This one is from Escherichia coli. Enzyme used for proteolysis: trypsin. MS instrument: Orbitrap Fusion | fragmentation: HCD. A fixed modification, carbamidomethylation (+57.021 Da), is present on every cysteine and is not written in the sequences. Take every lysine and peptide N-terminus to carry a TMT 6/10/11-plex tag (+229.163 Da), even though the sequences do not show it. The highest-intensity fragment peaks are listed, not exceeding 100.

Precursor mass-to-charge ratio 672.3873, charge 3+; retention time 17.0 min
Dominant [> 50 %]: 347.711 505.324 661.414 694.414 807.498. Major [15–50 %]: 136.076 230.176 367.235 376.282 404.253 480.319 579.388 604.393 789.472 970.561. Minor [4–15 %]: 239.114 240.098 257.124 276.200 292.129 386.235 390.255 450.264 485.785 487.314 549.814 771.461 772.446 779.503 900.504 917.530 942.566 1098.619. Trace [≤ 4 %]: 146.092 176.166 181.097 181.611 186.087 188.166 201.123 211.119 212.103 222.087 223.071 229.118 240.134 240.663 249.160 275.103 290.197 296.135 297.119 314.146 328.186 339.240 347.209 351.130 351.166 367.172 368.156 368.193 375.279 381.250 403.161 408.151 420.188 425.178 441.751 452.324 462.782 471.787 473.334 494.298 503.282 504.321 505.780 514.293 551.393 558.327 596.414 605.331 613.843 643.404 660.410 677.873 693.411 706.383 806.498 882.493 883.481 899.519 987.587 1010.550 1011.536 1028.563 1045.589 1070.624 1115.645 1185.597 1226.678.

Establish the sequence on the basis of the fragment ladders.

With m/z 672.3873 and charge 3+, the precursor has a neutral mass of 2014.140 Da.

The y series goes from the C-terminus, and its starting value is water plus a proton (19.018):
y1 376.282: +357.264 = K(+229.16)
y2 505.324: +129.042 = E
y3 604.393: +99.069 = V
y4 661.414: +57.021 = G
y5 789.472: +128.058 = Q
y6 917.530: +128.058 = Q
y7 1045.589: +128.059 = Q
Last y ion to whole peptide (MH+): 969.56 = residues left unassigned

b fragments, read from the N-terminus, starting with one proton (1.007):
b1 367.235: +366.228 = H with the terminal +229.16
b2 480.319: +113.084 = L/I
b3 579.388: +99.069 = V
b4 694.414: +115.026 = D
b5 807.498: +113.084 = L/I
b6 970.561: +163.063 = Y
b7 1098.619: +128.058 = Q
b8 1226.678: +128.059 = Q

The match is the peptide HLVDLYQQQGVEK. Its calculated mass is 2014.125 Da. Caveat: nothing in these steps tells L from I.

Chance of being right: 0.99
Explained peaks: {"y(1)": 376.282, "y(2)": 505.324, "y(3)": 604.393, "y(4)": 661.414, "y(5)": 789.472, "y(6)": 917.530, "y(7)": 1045.589, "b(1)": 367.235, "b(2)": 480.319, "b(2)++": 240.663, "b(3)": 579.388, "b(3)++": 290.197, "b(4)": 694.414, "b(4)++": 347.711, "b(5)": 807.498, "b(5)++": 404.253, "b(6)": 970.561, "b(6)++": 485.785, "b(7)": 1098.619, "b(7)++": 549.814, "b(8)": 1226.678, "b(8)++": 613.843, "b(9)++": 677.873, "b(10)++": 706.383, "y(2)-H2O": 487.314, "y(4)-H2O": 643.404, "y(5)-H2O": 771.461, "y(5)-NH3": 772.446, "y(5)-H2O++": 386.235, "y(6)-H2O": 899.519, "y(6)-NH3": 900.504, "y(6)-H2O++": 450.264, "y(7)-NH3": 1028.563, "y(7)-H2O++": 514.293, "b(8)-NH3++": 605.331, "a(1)": 339.240, "a(2)": 452.324, "a(3)": 551.393, "a(5)": 779.503, "a(6)": 942.566, "a(7)": 1070.624, "int. QG": 186.087, "int. DL-CO": 201.123, "int. DL": 229.118, "int. QQ": 257.124, "int. YQ": 292.129, "int. QQG": 314.146, "int. LVD": 328.186, "int. YQQ": 420.188, "immonium Y": 136.076}